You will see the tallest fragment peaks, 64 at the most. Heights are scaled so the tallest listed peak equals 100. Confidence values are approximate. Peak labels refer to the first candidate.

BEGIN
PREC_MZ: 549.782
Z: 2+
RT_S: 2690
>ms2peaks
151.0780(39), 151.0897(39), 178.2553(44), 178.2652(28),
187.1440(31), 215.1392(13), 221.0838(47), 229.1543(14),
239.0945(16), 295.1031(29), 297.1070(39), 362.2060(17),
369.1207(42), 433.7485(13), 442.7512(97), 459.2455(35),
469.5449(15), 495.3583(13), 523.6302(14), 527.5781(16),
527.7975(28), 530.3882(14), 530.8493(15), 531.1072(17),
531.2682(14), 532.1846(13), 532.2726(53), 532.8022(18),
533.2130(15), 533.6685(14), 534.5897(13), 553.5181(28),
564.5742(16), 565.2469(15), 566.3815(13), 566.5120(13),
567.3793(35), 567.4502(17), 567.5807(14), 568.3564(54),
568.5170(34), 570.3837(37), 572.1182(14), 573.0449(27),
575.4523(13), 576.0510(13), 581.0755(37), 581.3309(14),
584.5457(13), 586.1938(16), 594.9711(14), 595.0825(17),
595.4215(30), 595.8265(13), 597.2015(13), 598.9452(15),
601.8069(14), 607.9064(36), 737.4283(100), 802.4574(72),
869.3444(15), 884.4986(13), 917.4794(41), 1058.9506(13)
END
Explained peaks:
- y2, 297.1070
- b5, 568.3564
- b7, 802.4574
- b8, 917.4794
- b8 2+, 459.2455
First choice: AVRIQAYDY - strong
Modifications: none; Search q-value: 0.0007; Protein match: Rho-related GTP-binding protein RhoB (RHOB, P62745); Location: 148-156; Organism: Homo sapiens; Neutral mass: 1097.549 Da; Residues whose order the peaks leave open: A1-Q5, A6-Y7

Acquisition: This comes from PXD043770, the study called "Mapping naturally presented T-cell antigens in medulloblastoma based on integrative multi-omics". Sample species: Homo sapiens. Experimental condition: material: brain tumor tissue; clinical group: medulloblastoma; extract: HLA class I immunoprecipitation (W6/32). No digest: the peptides were measured without adding a protease. The measurements used Orbitrap Fusion Lumos as the mass spectrometer and CID for fragmentation.